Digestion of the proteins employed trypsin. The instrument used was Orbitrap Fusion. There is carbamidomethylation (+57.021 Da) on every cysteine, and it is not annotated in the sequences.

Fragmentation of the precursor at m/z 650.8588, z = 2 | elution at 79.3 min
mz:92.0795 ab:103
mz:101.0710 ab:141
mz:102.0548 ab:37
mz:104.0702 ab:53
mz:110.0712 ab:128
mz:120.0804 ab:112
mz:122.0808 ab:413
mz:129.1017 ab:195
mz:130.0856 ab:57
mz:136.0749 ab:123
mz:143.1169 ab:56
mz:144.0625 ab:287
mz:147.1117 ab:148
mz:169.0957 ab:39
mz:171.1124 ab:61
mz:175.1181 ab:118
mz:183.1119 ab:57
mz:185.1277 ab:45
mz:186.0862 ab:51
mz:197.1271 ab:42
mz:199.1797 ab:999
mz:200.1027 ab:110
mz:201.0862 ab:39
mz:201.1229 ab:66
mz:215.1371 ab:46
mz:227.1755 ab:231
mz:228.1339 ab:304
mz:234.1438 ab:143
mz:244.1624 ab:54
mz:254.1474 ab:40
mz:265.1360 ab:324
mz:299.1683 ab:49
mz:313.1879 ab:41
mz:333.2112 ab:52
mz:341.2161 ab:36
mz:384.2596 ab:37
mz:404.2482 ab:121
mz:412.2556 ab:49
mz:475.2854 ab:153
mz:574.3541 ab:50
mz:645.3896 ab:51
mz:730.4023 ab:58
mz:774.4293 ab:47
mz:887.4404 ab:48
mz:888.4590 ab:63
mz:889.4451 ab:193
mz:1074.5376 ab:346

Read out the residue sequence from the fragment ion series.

Taking the precursor at m/z 650.8588 with its charge of 2+, we get a neutral mass of 1299.703 Da.

y series read C-terminus first; origin at water plus a proton (19.018):
y1 147.1117: +128.0939 = K
y2 234.1438: +87.0321 = S
y3 333.2112: +99.0674 = V
y4 404.2482: +71.0370 = A
y5 475.2854: +71.0372 = A
y6 574.3541: +99.0687 = V
y7 645.3896: +71.0355 = A
y8 774.4293: +129.0397 = E
y? 1074.5376: +300.1083 = a gap that could be H + Y, or N + W
From the end of the y ladder to the whole peptide (MH+): 226.17 = tentatively L/I + L/I

b-ion ladder, read starting at the N-terminus, from a single proton (1.007):
b2 227.1755: +226.1682 = tentatively L/I + L/I
b4 412.2556: +185.0801 = a gap that could be A + N, or G + Q

b 412.2556 plus y 774.4293 differs from the neutral mass plus two protons by 115.03 = D

Reading, N- to C-terminus: <gap 226.1682><gap 185.0801>DEAVAAVSK (unresolved stretches are given as masses).

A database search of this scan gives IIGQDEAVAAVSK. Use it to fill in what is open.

Gap 226.1682 -> II (226.168)
Gap 185.0801 -> GQ (185.080)
The peptide's calculated mass is 1299.703 Da.

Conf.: 0.99
Fragment ions:
| m/z | ion |
|---|---|
| 101.0710 | immonium Q |
| 102.0548 | immonium E |
| 129.1017 | y1-H2O |
| 130.0856 | y1-NH3 |
| 143.1169 | internal-IG-CO |
| 147.1117 | y1 |
| 171.1124 | internal-IG |
| 186.0862 | internal-GQ |
| 199.1797 | a2 |
| 201.0862 | internal-EA |
| 227.1755 | b2 |
| 234.1438 | y2 |
| 299.1683 | internal-IGQ |
| 313.1879 | internal-AVAA |
| 333.2112 | y3 |
| 341.2161 | internal-VAAV |
| 384.2596 | a4 |
| 404.2482 | y4 |
| 412.2556 | b4 |
| 475.2854 | y5 |
| 574.3541 | y6 |
| 645.3896 | y7 |
| 774.4293 | y8 |
| 1074.5376 | y11 |